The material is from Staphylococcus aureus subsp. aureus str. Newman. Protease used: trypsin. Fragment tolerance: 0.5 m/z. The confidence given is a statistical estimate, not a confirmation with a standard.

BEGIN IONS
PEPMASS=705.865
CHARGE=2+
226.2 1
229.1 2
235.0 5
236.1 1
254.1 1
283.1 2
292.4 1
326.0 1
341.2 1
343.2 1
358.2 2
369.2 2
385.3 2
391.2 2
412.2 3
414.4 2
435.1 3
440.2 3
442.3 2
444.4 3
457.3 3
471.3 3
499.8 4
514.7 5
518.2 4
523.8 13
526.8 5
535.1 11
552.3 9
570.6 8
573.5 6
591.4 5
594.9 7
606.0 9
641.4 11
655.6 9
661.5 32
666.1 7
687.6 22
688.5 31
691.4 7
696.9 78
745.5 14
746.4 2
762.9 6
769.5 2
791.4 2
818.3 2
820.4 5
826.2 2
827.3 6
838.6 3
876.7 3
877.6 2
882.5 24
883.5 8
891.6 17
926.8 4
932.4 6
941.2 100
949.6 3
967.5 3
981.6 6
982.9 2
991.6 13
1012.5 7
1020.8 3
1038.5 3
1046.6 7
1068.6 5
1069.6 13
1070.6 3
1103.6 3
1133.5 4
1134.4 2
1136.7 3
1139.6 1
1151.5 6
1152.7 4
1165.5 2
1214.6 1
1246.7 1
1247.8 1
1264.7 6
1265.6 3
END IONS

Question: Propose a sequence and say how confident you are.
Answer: EAAASVHGDEALIK, probability 99%

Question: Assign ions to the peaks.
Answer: 412.2 b(5)-H2O, 444.4 y(4), 535.1 y(10)²⁺, 570.6 y(11)²⁺, 573.5 y(5), 606.0 y(12)²⁺, 641.4 y(13)²⁺, 688.5 y(6), 696.9 p-H2O²⁺, 745.5 y(7), 746.4 y(7) isotope, 820.4 b(9)-H2O, 838.6 b(9), 882.5 y(8), 883.5 y(8) isotope, 967.5 b(10), 981.6 y(9), 1038.5 b(11), 1068.6 y(10), 1133.5 b(12)-H2O, 1134.4 b(12)-H2O isotope, 1151.5 b(12), 1152.7 b(12) isotope, 1246.7 b(13)-H2O, 1247.8 b(13)-H2O isotope

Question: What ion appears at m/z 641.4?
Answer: What appears at m/z 641.4 is y(13)²⁺, namely the last 13 residues (AAASVHGDEALIK), charge 2+.

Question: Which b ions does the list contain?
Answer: b9, b10, b11 and b12.